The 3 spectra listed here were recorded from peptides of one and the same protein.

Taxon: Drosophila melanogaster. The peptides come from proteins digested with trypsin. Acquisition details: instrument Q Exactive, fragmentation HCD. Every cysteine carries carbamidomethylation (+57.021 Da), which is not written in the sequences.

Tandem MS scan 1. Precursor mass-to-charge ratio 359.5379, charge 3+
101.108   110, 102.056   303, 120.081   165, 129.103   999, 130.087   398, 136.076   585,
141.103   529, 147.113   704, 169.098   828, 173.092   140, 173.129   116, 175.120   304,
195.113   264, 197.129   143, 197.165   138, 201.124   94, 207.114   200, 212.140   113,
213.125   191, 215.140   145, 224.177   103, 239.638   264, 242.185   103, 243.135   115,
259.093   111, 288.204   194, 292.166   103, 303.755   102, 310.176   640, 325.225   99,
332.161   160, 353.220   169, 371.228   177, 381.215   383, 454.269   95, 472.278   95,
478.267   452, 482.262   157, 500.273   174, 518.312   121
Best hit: KLEEVPAYK, probability 0.99
Assigned peaks: 147.113 -> y(1) +K, 310.176 -> y(2) +Y, 381.215 -> y(3) +A, 478.267 -> y(4) +P, 239.638 -> y(4)++, 242.185 -> b(2) +KL, 371.228 -> b(3) +E, 500.273 -> b(4) +E, 129.103 -> y(1)-H2O, 130.087 -> y(1)-NH3, 292.166 -> y(2)-H2O, 224.177 -> b(2)-H2O, 353.220 -> b(3)-H2O, 482.262 -> b(4)-H2O, 101.108 -> a(1), 472.278 -> a(4), 141.103 -> int PA-CO, 169.098 -> int PA, 197.129 -> int VP, 215.140 -> int LE-CO, 243.135 -> int LE, 259.093 -> int EE, 332.161 -> int PAY, 102.056 -> imm(E), 136.076 -> imm(Y)

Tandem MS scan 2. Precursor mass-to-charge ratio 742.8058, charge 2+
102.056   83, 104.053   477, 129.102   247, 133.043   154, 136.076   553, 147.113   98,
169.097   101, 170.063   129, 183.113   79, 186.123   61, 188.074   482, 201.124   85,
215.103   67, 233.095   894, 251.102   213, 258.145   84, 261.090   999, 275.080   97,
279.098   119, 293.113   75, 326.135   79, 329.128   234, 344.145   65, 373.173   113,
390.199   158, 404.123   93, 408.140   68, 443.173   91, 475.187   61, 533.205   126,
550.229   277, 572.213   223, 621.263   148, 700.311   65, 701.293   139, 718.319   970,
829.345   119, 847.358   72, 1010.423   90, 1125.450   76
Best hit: MEVDYEPACNEK, probability 0.99
Assigned peaks: 147.113 -> y(1) +K, 390.199 -> y(3) +NE, 550.229 -> y(4) +C, 621.263 -> y(5) +A, 718.319 -> y(6) +P, 847.358 -> y(7) +E, 1010.423 -> y(8) +Y, 1125.450 -> y(9) +D, 261.090 -> b(2) +ME, 475.187 -> b(4) +VD, 129.102 -> y(1)-H2O, 258.145 -> y(2)-H2O, 373.173 -> y(3)-NH3, 533.205 -> y(4)-NH3, 700.311 -> y(6)-H2O, 701.293 -> y(6)-NH3, 829.345 -> y(7)-H2O, 233.095 -> a(2), 169.097 -> int PA, 215.103 -> int VD, 251.102 -> int DY-CO, 275.080 -> int CN, 279.098 -> int DY, 293.113 -> int YE, 326.135 -> int EVD-H2O, 329.128 -> int PAC, 344.145 -> int EVD, 404.123 -> int CNE, 408.140 -> int DYE, 443.173 -> int PACN, 572.213 -> int PACNE, 102.056 -> imm(E), 104.053 -> imm(M), 133.043 -> imm(C(cam)), 136.076 -> imm(Y)

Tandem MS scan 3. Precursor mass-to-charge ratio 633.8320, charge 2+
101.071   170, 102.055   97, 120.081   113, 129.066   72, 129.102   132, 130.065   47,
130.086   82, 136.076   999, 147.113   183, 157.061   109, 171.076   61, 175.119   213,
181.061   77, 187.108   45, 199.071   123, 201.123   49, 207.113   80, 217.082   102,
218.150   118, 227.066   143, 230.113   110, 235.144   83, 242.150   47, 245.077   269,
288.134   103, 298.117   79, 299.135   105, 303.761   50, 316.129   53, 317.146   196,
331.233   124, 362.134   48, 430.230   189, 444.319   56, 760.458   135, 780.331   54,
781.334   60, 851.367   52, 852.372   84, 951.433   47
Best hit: EDYVSTQIIAK, probability 0.99
Assigned peaks: 147.113 -> y(1) +K, 218.150 -> y(2) +A, 331.233 -> y(3) +I, 444.319 -> y(4) +I, 760.458 -> y(7) +STQ, 245.077 -> b(2) +ED, 129.102 -> y(1)-H2O, 130.086 -> y(1)-NH3, 201.123 -> y(2)-NH3, 227.066 -> b(2)-H2O, 102.055 -> a(1), 217.082 -> a(2), 187.108 -> int VS, 230.113 -> int TQ, 242.150 -> int QI, 299.135 -> int STQ-H2O, 317.146 -> int STQ, 430.230 -> int STQI, 101.071 -> imm(Q), 136.076 -> imm(Y)

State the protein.
GH11341p (Rpn5, Q9V3Z4).

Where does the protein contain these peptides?
MEVDYEPACNEK (14-25), EDYVSTQIIAK (197-207), KLEEVPAYK (342-350).

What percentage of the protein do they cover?
Coverage: 32 of 502 residues, 6%.